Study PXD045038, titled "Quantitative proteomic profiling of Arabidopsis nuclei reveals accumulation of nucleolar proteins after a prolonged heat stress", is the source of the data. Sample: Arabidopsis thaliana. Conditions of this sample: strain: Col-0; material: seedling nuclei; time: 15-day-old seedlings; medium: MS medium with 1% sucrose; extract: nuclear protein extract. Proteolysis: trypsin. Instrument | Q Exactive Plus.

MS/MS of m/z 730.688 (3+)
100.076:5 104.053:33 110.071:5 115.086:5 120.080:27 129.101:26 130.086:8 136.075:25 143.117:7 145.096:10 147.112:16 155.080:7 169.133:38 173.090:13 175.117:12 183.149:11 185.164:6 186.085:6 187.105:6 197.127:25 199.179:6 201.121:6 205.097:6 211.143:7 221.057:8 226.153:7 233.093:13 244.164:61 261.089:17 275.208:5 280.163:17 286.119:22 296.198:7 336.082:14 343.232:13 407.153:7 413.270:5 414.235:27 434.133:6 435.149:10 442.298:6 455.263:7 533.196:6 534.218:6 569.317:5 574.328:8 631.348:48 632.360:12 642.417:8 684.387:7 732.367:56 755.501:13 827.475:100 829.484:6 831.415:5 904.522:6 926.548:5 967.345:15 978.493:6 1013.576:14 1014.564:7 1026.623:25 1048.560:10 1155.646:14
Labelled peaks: 104.053: immonium M, 175.117: y1, 186.085: int GGA, 221.057: b2, 336.082: b3, 414.235: y9++, 434.133: int DM[+15.9949]GN, 435.149: b4, 455.263: y10-NH3++, 534.218: b5, 574.328: y6, 631.348: y7, 827.475: y9, 926.548: y10, 967.345: b9, 1013.576: y11
Candidate peptides:
#1 GM[+31.9898]DVVDM[+15.9949]GNPLSVPVGGATLGR [0.85]
#2 something else [0.15]
Modifications: dioxidation on M2 and oxidation on M7
Elemental formula: C90H152N26O33S2
Intensity explained: 34%
Cleavages seen: 11 of 21
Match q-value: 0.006
Order not shown by the fragments: G1-M2, D6-N9, P10-L11, P14-V15, G17-G21